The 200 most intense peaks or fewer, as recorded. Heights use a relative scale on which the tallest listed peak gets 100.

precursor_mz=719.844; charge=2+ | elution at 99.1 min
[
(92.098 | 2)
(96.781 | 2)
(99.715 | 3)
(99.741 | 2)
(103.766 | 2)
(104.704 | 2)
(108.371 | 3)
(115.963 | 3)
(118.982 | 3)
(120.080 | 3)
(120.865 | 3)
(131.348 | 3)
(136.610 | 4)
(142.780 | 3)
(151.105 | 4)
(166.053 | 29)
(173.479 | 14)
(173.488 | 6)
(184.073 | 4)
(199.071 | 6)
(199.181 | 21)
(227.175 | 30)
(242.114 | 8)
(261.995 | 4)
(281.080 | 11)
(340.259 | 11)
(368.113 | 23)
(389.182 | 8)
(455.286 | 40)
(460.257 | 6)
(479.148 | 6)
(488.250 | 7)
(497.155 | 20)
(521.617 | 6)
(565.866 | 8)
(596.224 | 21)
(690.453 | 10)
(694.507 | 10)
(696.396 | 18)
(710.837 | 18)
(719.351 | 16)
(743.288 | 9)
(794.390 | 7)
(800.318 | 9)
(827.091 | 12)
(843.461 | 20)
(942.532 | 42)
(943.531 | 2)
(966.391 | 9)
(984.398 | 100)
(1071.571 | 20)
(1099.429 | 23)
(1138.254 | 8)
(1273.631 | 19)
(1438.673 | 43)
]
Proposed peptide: LLLDPGSFVESDM[+15.9949], 0.99
Modifications: oxidation on M13
Molecular formula: C63H99N13O23S
Theoretical neutral mass: 1437.6697 Da
Cleavages seen: 9 of 12
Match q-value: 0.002
Protein: Propionyl-CoA carboxylase beta chain, mitochondrial (PCCB, P05166)
Position in protein: 72-84
Stretches of unproven order: P5-S7
Peaks accounted for: 120.080 Imm-F; 166.053 y1; 199.181 a2; 227.175 b2; 242.114 int. PGS; 281.080 y2; 340.259 b3; 368.113 y3; 389.182 int. PGSF; 455.286 b4; 479.148 y4-H2O; 488.250 int. PGSFV; 497.155 y4; 596.224 y5; 696.396 b7; 710.837 precursor-H2O^2; 743.288 y6; 843.461 b8; 942.532 b9; 943.531 b9 M+1; 966.391 y9-H2O; 984.398 y9; 1071.571 b10; 1099.429 y10; 1273.631 b12; 1438.673 precursor

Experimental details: The sample originates from Homo sapiens. Sample conditions: run type: fraction series; strain: SK-N-MC expressing HLA-A*02:01; material: cells; health: Ewing sarcoma; treatment: untreated; extract: HLA class I peptides (bb7.2 immunoprecipitation); fraction: 6. Digestion: none; peptides measured without protease treatment. The instrument in this experiment was Orbitrap Fusion.